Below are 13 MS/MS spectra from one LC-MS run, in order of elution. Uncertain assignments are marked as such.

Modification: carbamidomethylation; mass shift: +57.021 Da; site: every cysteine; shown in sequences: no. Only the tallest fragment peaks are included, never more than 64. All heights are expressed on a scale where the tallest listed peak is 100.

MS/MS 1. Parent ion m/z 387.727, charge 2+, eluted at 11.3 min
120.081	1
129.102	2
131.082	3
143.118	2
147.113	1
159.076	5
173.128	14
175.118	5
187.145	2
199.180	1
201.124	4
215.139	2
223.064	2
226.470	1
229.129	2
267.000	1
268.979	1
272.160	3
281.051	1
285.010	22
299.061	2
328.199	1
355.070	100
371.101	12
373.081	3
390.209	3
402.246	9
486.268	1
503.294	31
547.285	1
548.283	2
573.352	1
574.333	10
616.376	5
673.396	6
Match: TGITGVAR
Confidence in the match: 99%
Alternatives: none in contention
Mods: none; Share of listed intensity explained: 27%; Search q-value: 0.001; Precursor neutral mass: 773.439 Da
Peak assignments:
  175.118 y1
  402.246 y4
  503.294 y5
  616.376 y6
  673.396 y7
  159.076 b2
  272.160 b3
  229.129 y2-NH3
  328.199 y3-NH3
  486.268 y5-NH3
  131.082 a2

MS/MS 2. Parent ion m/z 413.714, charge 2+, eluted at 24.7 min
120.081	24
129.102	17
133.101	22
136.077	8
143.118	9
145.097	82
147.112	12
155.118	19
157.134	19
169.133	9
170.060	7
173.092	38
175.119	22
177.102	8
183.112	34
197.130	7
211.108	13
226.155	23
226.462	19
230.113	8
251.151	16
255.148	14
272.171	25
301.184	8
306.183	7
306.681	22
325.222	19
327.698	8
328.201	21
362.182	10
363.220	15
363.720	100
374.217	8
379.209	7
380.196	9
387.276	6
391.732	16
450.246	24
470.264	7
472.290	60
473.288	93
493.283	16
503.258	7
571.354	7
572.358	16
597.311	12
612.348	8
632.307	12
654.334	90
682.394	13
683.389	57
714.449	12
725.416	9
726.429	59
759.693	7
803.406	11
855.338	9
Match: TAGFAFGR
Confidence in the match: 98%
Alternatives: none in contention
Mods: none; Share of listed intensity explained: 26%; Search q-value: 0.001; Precursor neutral mass: 825.413 Da
Peak assignments:
  175.119 y1
  379.209 y3
  450.246 y4
  597.311 y5
  654.334 y6
  173.092 b2
  230.113 b3
  362.182 y3-NH3
  145.097 a2
  120.081 immonium F

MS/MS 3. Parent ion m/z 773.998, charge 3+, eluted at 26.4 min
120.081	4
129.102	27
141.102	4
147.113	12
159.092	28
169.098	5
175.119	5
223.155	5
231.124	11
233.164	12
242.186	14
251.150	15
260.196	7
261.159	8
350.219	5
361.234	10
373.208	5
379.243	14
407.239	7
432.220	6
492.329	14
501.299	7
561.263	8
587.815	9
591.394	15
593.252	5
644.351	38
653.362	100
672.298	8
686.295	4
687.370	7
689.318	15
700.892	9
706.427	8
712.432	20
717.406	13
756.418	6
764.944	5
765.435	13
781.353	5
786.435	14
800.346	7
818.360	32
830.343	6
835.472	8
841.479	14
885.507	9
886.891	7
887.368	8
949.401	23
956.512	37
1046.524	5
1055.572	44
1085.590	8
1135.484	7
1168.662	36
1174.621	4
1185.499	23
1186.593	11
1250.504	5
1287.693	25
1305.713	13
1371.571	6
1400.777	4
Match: IGETHDGASTTDWMEQEQER
Confidence in the match: 90%
Alternatives: none in contention
Mods: none; Share of listed intensity explained: 22%; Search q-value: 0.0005; Precursor neutral mass: 2318.972 Da
Peak assignments:
  175.119 y1
  432.220 y3
  561.263 y4
  689.318 y5
  818.360 y6
  949.401 y7
  1135.484 y8
  1250.504 y9
  781.353 b8
  1185.499 b12
  593.252 b12++
  1371.571 b13
  686.295 b13++
  672.298 y5-NH3
  800.346 y6-H2O
  159.092 immonium W
Likely interfering peptide: LKHLVDEPQNLIK, 2+, precursor 773.95. Ions: y1 147.113, b2 242.186, y2 260.196, b3 379.243, b4 492.329, b5 591.394, b6 706.427, y6 712.432, y7 841.479, y9 1055.572, y10 1168.662, b10 1174.621, y11 1305.713

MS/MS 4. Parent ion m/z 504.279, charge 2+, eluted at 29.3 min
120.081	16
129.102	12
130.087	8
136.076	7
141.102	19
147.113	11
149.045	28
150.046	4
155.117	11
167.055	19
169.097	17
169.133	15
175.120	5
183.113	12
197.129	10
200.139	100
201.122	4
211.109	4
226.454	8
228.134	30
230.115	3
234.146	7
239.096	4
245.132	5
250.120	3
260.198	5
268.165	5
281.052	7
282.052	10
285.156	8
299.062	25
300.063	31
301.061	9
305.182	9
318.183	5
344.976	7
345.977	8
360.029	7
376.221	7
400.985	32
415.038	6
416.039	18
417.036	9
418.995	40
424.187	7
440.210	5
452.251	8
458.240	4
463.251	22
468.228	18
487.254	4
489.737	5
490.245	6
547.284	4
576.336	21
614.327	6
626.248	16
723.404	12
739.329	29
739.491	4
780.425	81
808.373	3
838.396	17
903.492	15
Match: NLGFISAASK
Confidence in the match: 99%
Alternatives: none in contention
Mods: none; Share of listed intensity explained: 40%; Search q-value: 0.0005; Precursor neutral mass: 1006.543 Da
Peak assignments:
  147.113 y1
  234.146 y2
  305.182 y3
  376.221 y4
  463.251 y5
  576.336 y6
  723.404 y7
  780.425 y8
  228.134 b2
  285.156 b3
  129.102 y1-H2O
  130.087 y1-NH3
  211.109 b2-NH3
  614.327 b6-H2O
  200.139 a2
  230.115 int. SAA
  318.183 int. LGF
  120.081 immonium F

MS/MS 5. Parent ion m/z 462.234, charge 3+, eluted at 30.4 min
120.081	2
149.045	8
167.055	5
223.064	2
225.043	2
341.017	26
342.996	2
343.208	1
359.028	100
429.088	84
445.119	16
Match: HLTELFADDPAR
Confidence in the match: 60%
Alternatives: none in contention
Precursor neutral mass: 1383.680 Da
Peak assignments:
  343.208 y3
  120.081 immonium F

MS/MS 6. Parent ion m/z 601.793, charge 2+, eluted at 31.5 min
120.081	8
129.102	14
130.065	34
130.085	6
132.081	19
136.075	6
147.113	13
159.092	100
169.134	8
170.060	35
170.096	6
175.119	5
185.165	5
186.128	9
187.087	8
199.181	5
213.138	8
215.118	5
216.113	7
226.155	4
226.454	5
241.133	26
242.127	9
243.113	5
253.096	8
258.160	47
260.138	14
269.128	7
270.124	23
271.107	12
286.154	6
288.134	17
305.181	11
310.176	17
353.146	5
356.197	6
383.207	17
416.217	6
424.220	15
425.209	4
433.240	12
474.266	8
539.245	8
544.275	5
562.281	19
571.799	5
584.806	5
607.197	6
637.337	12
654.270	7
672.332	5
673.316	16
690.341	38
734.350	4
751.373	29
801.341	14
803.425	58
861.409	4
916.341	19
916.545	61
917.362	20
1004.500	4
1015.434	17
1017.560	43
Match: (pyro)-QSGPVNYDLAR
Confidence in the match: 90%
Alternatives: none in contention
Mods: cyclisation to pyroglutamate on the N-terminus; Share of listed intensity explained: 7%; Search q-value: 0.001; Precursor neutral mass: 1201.571 Da
Peak assignments:
  175.119 y1
  474.266 y4
  637.337 y5
  751.373 y6
  353.146 b4
  734.350 y6-NH3
  136.075 immonium Y
Likely interfering peptide: WVDFDNDYK, 2+, precursor 601.26. Ions: y1 147.113, b2 286.154, y2 310.176, y4 539.245, y5 654.270, y6 801.341, y8 1015.434

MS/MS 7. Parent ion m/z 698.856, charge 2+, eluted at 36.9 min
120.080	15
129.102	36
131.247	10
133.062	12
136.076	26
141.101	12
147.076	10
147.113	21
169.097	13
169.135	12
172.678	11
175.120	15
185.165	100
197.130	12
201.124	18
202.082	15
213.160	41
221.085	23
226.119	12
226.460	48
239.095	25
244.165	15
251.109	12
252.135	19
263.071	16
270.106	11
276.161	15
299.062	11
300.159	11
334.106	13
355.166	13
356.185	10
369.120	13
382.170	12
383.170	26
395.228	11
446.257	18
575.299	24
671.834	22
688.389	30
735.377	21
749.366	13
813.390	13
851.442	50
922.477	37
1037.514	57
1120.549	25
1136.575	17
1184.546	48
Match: LVM(ox)DAYLEGLEK
Confidence in the match: 99%
Alternatives: none in contention
Mods: oxidation on M3; Share of listed intensity explained: 52%; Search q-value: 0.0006; Precursor neutral mass: 1395.697 Da
Peak assignments:
  147.113 y1
  276.161 y2
  446.257 y4
  575.299 y5
  688.389 y6
  851.442 y7
  922.477 y8
  1037.514 y9
  1184.546 y10
  213.160 b2
  129.102 y1-H2O
  1120.549 y10-CH4SO
  185.165 a2
  263.071 int. M(ox)D
  334.106 int. M(ox)DA
  136.076 immonium Y

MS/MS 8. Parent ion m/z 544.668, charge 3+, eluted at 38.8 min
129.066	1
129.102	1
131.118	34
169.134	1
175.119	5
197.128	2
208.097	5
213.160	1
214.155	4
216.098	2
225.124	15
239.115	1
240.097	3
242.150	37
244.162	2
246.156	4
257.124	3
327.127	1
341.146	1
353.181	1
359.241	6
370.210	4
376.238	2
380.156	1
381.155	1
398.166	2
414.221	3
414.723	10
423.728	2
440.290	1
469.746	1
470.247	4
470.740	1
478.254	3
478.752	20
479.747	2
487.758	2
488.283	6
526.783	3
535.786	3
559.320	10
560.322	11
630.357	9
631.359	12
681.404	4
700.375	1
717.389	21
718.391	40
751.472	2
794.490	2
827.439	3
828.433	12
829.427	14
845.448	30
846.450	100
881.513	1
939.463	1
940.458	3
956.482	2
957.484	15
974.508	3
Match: SALRPGVLSPTLPVPK
Confidence in the match: 90%
Alternatives: none in contention
Mods: none; Share of listed intensity explained: 3%; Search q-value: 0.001; Precursor neutral mass: 1630.982 Da
Peak assignments:
  244.162 y2
  440.290 y4
  751.472 y7
  376.238 y7++
  681.404 b7
  794.490 b8
  881.513 b9
  129.102 y1-H2O

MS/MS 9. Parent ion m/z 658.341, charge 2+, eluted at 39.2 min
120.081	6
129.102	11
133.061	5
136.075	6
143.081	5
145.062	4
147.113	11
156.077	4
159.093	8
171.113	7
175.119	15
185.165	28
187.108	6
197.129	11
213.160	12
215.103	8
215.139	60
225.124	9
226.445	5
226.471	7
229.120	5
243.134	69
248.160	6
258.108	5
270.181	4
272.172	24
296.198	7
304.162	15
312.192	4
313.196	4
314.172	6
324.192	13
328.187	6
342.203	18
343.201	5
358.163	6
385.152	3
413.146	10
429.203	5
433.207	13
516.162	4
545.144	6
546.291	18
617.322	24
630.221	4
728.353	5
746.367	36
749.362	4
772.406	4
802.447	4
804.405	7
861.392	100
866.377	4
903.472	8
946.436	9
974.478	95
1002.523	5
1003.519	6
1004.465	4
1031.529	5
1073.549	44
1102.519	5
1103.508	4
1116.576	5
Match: ELVLDEALEER
Confidence in the match: 99%
Alternatives: none in contention
Mods: none; Share of listed intensity explained: 69%; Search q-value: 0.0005; Precursor neutral mass: 1314.667 Da
Peak assignments:
  175.119 y1
  304.162 y2
  433.207 y3
  546.291 y4
  617.322 y5
  746.367 y6
  861.392 y7
  974.478 y8
  1073.549 y9
  243.134 b2
  342.203 b3
  728.353 y6-H2O
  225.124 b2-H2O
  324.192 b3-H2O
  215.139 a2
  185.165 int. LV-CO
  213.160 int. LV
  229.120 int. LD
  314.172 int. EAL
  328.187 int. VLD
  358.163 int. LDE

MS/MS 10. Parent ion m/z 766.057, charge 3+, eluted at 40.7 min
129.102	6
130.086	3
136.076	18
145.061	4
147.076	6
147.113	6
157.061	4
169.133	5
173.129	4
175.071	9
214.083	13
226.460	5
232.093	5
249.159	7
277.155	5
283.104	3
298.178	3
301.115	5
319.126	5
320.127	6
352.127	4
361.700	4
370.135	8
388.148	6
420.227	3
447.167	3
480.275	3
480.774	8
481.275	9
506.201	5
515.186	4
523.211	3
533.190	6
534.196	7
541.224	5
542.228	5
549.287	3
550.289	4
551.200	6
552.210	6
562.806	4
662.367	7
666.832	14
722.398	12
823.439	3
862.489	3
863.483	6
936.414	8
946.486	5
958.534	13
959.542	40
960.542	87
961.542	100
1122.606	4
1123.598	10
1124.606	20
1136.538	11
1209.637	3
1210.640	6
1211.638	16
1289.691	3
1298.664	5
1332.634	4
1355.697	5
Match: YLEPFAHTVGVMQTPEALHR
Confidence in the match: 60%
Alternatives: none in contention
Precursor neutral mass: 2295.149 Da
Peak assignments:
  722.398 y6
  361.700 y6++
  823.439 y7
  277.155 b2
  249.159 a2
  136.076 immonium Y

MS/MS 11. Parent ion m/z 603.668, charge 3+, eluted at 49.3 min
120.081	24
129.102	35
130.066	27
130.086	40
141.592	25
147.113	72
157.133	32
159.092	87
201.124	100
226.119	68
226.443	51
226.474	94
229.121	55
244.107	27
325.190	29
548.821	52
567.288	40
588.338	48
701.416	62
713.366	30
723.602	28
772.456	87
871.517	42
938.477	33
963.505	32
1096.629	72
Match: EVLGWQPQVALAEGIAK
Confidence in the match: 90%
Alternatives: none in contention
Mods: none; Share of listed intensity explained: 76%; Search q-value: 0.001; Precursor neutral mass: 1807.982 Da
Peak assignments:
  147.113 y1
  588.338 y6
  701.416 y7
  772.456 y8
  871.517 y9
  1096.629 y11
  548.821 y11++
  229.121 b2
  713.366 b6
  938.477 b8
  129.102 y1-H2O
  130.086 y1-NH3
  567.288 b5-H2O
  201.124 a2
  226.119 int. QP
  244.107 int. GW
  325.190 int. PQV
  159.092 immonium W

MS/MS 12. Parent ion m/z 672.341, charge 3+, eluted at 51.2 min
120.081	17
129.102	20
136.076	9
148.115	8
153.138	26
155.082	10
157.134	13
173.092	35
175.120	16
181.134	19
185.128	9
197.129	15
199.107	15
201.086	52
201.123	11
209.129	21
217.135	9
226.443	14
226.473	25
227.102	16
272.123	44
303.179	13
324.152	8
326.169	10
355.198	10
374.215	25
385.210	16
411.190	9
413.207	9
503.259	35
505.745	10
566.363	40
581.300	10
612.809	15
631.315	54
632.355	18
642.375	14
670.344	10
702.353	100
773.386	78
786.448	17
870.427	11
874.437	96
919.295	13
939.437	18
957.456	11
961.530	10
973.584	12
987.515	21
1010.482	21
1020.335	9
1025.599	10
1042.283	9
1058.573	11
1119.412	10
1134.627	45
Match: AEALQDLESALTAAQEAQR
Confidence in the match: 99%
Alternatives: none in contention
Mods: none; Share of listed intensity explained: 56%; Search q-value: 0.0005; Precursor neutral mass: 2014.001 Da
Peak assignments:
  175.120 y1
  303.179 y2
  374.215 y3
  503.259 y4
  631.315 y5
  702.353 y6
  773.386 y7
  874.437 y8
  987.515 y9
  1058.573 y10
  201.086 b2
  272.123 b3
  385.210 b4
  870.427 b8
  957.456 b9
  939.437 b9-H2O
  1010.482 b10-H2O
  173.092 a2
  157.134 int. AL-CO
  185.128 int. AL

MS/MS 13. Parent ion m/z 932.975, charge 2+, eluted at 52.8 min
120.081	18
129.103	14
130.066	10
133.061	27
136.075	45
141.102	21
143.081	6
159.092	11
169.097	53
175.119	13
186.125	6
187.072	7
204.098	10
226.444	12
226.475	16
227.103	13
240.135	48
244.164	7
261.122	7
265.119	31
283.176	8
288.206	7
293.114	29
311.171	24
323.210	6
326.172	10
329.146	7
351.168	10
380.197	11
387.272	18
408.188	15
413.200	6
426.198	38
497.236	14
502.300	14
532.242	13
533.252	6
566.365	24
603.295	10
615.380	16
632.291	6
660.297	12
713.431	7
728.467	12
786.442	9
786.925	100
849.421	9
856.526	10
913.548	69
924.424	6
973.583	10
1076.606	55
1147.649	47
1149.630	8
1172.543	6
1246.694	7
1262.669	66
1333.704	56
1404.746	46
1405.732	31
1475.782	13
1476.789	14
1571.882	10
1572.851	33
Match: YEPAAADAYGQLLDVLR
Confidence in the match: 99%
Alternatives: none in contention
Mods: none; Share of listed intensity explained: 72%; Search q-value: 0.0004; Precursor neutral mass: 1863.935 Da
Peak assignments:
  175.119 y1
  288.206 y2
  387.272 y3
  502.300 y4
  615.380 y5
  728.467 y6
  856.526 y7
  913.548 y8
  1076.606 y9
  1147.649 y10
  1262.669 y11
  1333.704 y12
  1404.746 y13
  1475.782 y14
  1572.851 y15
  786.925 y15++
  293.114 b2
  532.242 b5
  265.119 a2
  141.102 int. PA-CO
  143.081 int. AA
  169.097 int. PA
  187.072 int. AD
  227.103 int. EP
  240.135 int. PAA
  311.171 int. PAAA
  329.146 int. AAAD
  426.198 int. PAAAD
  497.236 int. PAAADA
  136.075 immonium Y
  1476.789 y14 isotope

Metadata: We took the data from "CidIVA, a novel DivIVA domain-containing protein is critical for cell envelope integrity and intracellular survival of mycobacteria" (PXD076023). The study examines the function of DivIVA-domain proteins of Mycobacterium smegmatis, here the interaction partners of Msm5083 in lipid biogenesis. Anti-FLAG immunoprecipitates from a strain expressing 3XFLAG-tagged Msm5083 and from a control strain carrying the empty 3XFLAG vector, both grown 12 h, were compared in four biological replicates each. Experimental condition: organism: Mycobacterium smegmatis; material: cell lysate immunoprecipitate; treatment: anti-FLAG pull-down; time: 12 h growth. For digestion, trypsin was used. How were the spectra acquired? On orbitrap, using HCD.